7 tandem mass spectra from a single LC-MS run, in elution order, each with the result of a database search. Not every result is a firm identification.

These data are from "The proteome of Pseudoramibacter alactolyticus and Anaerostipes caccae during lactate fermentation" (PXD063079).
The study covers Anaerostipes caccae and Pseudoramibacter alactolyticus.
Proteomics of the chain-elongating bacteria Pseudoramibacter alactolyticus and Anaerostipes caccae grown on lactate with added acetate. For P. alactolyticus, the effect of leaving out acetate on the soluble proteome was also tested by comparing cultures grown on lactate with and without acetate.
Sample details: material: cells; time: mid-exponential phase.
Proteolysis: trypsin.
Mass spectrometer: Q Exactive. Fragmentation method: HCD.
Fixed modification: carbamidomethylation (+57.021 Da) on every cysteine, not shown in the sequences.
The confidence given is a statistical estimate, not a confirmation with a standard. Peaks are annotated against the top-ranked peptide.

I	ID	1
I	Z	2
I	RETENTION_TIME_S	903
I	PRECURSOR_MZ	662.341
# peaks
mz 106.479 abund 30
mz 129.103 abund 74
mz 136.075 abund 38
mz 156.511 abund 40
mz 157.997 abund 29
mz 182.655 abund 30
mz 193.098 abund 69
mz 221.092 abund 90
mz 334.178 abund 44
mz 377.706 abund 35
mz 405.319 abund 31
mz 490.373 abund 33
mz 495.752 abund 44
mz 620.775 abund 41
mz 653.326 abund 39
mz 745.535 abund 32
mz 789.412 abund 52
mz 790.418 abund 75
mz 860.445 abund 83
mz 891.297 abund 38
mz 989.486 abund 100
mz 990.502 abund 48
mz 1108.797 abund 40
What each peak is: 989.486 is y9; 221.092 is b2; 860.445 is y8; 790.418 is y7 13C; 129.103 is y1-H2O; 193.098 is a2; 789.412 is y7; 990.502 is b9; 334.178 is b3; 495.752 is b9²⁺; 653.326 is parent-NH3²⁺; 136.075 is imm(Y)
Best match: GYIEAGKDREGK with an M+1 precursor
Match confidence: highly likely
Monoisotopic mass: 1321.6626 Da | Explained intensity: 67% | Backbone bonds with an ion: 5 of 11 | Protein match: Fructose-1,6-bisphosphate aldolase, class II (fba, B0MEJ1) | Residues: 244-255

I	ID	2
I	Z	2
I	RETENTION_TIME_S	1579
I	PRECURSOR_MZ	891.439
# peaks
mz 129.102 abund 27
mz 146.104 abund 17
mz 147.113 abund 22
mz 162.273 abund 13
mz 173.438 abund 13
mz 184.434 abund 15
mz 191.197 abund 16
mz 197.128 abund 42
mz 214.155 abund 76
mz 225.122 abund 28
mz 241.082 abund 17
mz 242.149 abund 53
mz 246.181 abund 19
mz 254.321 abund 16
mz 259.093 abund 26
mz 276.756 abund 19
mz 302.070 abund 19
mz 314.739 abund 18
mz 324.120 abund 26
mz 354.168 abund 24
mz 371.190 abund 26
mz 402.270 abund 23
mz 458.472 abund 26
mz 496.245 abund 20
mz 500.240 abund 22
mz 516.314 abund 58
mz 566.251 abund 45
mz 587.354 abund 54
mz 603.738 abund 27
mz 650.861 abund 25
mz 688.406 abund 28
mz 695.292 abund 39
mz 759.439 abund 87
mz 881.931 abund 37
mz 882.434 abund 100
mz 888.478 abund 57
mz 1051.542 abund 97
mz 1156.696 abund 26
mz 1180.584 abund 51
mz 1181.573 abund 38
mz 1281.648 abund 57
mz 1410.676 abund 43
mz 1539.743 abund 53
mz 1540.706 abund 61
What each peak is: 882.434 is parent-NH3²⁺; 1051.542 is y11; 759.439 is y9; 214.155 is a2; 516.314 is y6; 1281.648 is y13; 888.478 is y10; 587.354 is y7; 242.149 is b2; 1180.584 is y12; 1410.676 is y14; 881.931 is parent-H2O²⁺; 225.122 is b2-NH3; 688.406 is y8; 129.102 is y1-H2O; 259.093 is int. EE; 371.190 is b3; 354.168 is b3-NH3; 402.270 is y4; 147.113 is y1; 500.240 is b4; 246.181 is y2; 241.082 is int. EE-H2O
Best match: QLEETEYEATAGGGVVK with an M+1 precursor
Match confidence: almost certain
Monoisotopic mass: 1779.8527 Da | Explained intensity: 64% | Backbone bonds with an ion: 13 of 16 | Protein match: Nucleoid-associated protein ANACAC_03073 (ANACAC_03073, B0MHW1) | Residues: 34-50

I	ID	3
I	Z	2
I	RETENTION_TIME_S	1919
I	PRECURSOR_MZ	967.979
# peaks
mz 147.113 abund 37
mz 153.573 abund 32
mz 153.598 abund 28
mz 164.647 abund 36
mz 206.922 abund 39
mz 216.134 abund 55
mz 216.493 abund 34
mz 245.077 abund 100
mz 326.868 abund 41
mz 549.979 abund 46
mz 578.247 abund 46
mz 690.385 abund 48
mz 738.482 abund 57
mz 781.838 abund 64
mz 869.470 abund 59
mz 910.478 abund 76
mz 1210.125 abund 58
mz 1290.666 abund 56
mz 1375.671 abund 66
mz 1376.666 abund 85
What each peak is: 245.077 is b2; 1376.666 is y11 13C; 1375.671 is y11; 869.470 is y7; 147.113 is y1
Best match: DEVSKDYIDHETEILK with an M+1 precursor
Match confidence: highly likely
Monoisotopic mass: 1932.9317 Da | Explained intensity: 33% | Backbone bonds with an ion: 4 of 15 | Protein match: Elongation factor Ts (tsf, B0MDL8) | Residues: 202-217

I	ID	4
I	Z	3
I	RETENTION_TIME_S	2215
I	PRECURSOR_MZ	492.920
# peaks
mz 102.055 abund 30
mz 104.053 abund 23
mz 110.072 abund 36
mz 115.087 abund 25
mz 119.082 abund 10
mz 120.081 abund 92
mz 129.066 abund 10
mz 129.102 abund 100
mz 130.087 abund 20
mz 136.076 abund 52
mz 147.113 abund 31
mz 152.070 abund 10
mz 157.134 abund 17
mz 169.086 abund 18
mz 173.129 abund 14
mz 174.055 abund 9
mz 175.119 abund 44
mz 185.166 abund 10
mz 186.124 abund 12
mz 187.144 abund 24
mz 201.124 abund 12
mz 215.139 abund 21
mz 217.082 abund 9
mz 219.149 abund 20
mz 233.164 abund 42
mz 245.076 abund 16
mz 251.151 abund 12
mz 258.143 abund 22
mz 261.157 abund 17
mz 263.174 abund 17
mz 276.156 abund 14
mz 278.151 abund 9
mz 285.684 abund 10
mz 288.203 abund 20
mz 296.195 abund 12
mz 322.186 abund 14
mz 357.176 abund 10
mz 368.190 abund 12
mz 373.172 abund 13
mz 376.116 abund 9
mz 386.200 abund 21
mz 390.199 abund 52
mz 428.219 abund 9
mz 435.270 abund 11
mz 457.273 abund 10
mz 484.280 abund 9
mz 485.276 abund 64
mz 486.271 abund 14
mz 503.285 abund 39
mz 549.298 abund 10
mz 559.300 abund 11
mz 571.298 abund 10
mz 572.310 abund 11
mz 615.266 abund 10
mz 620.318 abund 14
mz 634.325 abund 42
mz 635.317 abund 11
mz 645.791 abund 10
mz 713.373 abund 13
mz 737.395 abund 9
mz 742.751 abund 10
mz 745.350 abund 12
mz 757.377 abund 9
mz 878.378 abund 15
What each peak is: 129.102 is y1-H2O; 485.276 is b5; 390.199 is y3; 634.325 is y5; 503.285 is y4; 147.113 is y1; 102.055 is imm(E); 115.087 is a2; 104.053 is imm(M); 258.143 is y2-H2O; 386.200 is b4; 130.087 is y1-NH3; 878.378 is y7; 276.156 is y2; 373.172 is y3-NH3; 713.373 is b7; 368.190 is b4-H2O; 745.350 is y6-H2O; 357.176 is int. INE; 376.116 is int. DEM
Best match: AAKDVLDEMINEK with an M+1 precursor
Match confidence: almost certain
Monoisotopic mass: 1474.7337 Da | Explained intensity: 43% | Backbone bonds with an ion: 9 of 12 | Protein match: Tail sheath protein subtilisin-like domain-containing protein (ANACAC_00611, B0MAN6) | Residues: 411-423

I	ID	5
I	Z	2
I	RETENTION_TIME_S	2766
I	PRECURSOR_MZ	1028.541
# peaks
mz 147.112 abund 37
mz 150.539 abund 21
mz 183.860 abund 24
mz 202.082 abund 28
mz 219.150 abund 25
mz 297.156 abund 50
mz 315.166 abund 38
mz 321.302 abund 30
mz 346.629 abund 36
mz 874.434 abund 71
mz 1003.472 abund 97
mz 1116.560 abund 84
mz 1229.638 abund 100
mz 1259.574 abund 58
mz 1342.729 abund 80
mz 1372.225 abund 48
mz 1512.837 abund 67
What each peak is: 1229.638 is y10; 1003.472 is y8; 1116.560 is y9; 1342.729 is y11; 874.434 is y7; 1512.837 is y13; 297.156 is b3-H2O; 315.166 is b3; 147.112 is y1; 202.082 is b2
Best match: NSINNGLLLIENDQIQEK with an M+1 precursor
Match confidence: more likely than not
Also possible: NSINN(+0.98)GLLLIENDQIQEK (less likely)
Deamidation and a 13C precursor both add about 1 Da.
Protein match: 3-isopropylmalate dehydratase small subunit (leuD, B0MIT9) | Residues: 95-112

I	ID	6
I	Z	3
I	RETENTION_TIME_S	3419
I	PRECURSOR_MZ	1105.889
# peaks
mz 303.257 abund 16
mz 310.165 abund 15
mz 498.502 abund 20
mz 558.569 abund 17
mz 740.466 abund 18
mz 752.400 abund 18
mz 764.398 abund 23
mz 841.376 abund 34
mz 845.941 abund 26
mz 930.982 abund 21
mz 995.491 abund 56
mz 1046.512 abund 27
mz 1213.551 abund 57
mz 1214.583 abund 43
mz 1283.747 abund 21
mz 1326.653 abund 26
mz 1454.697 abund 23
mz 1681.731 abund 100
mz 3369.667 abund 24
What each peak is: 1213.551 is y11; 995.491 is y9; 1326.653 is y12; 845.941 is b15²⁺; 1454.697 is y13; 764.398 is b14²⁺; 930.982 is b17²⁺; 752.400 is y6; 740.466 is b7
Best match: KKDLAAIAM(+15.99)SYGYVYVAQISMGADYNQTVK with an M+1 precursor
Match confidence: highly likely
Monoisotopic mass: 3313.6363 Da | Explained intensity: 46% | Backbone bonds with an ion: 8 of 29 | Protein match: Pyruvate:ferredoxin oxidoreductase (nifJ, B0MBA7) | Residues: 1027-1056

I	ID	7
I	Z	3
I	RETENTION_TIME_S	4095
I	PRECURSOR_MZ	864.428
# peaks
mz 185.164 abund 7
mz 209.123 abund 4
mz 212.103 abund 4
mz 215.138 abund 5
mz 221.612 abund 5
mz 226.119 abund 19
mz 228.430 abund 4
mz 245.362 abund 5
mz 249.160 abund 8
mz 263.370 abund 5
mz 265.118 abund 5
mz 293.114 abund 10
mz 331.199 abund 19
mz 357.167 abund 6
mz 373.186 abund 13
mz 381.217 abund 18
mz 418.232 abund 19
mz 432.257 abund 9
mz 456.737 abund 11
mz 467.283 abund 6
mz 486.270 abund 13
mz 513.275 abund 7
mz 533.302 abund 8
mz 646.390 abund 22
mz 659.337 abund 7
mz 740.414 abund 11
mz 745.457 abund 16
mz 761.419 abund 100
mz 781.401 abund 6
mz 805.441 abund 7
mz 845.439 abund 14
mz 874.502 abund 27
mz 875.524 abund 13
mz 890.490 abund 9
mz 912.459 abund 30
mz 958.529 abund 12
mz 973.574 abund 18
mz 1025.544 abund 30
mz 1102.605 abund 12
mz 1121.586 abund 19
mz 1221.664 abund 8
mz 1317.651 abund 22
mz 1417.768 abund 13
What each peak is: 1121.586 is y10; 331.199 is y3; 418.232 is y4; 845.439 is y8; 958.529 is y9
Best match: IDIINWNEDPCVYIENALSPSK with an M+1 precursor
Match confidence: about even